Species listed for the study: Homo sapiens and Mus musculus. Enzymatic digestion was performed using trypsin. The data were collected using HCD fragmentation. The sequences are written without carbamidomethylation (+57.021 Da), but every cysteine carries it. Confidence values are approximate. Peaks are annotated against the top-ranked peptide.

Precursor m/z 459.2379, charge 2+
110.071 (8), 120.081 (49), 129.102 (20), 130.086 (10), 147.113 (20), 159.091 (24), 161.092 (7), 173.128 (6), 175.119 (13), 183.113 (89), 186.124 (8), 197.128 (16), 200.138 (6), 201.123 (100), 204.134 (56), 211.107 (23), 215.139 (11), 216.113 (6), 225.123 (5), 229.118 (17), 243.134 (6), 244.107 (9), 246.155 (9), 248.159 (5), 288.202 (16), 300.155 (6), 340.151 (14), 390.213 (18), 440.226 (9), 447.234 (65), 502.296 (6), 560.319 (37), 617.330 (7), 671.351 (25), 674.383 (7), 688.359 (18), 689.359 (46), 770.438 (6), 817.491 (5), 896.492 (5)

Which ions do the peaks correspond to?
147.113 is y1 | 204.134 is y2 | 390.213 is y3 | 447.234 is y4 | 560.319 is y5 | 689.359 is y6 | 229.118 is b2 | 129.102 is y1-H2O | 130.086 is y1-NH3 | 186.124 is y2-H2O | 671.351 is y6-H2O | 211.107 is b2-H2O | 340.151 is b3-H2O | 201.123 is a2 | 215.139 is EL-CO internal | 216.113 is GW-CO internal | 225.123 is EL-H2O internal | 243.134 is EL internal | 244.107 is GW internal | 300.155 is ELG internal | 159.091 is imm W

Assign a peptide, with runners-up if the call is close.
{"EVELGWGK": 0.99}

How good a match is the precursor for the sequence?
The computed m/z is 459.2400; the error is therefore -4.6 ppm.

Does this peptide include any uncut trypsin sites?
There are none.

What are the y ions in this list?
y1, y2, y3, y4, y5 and y6.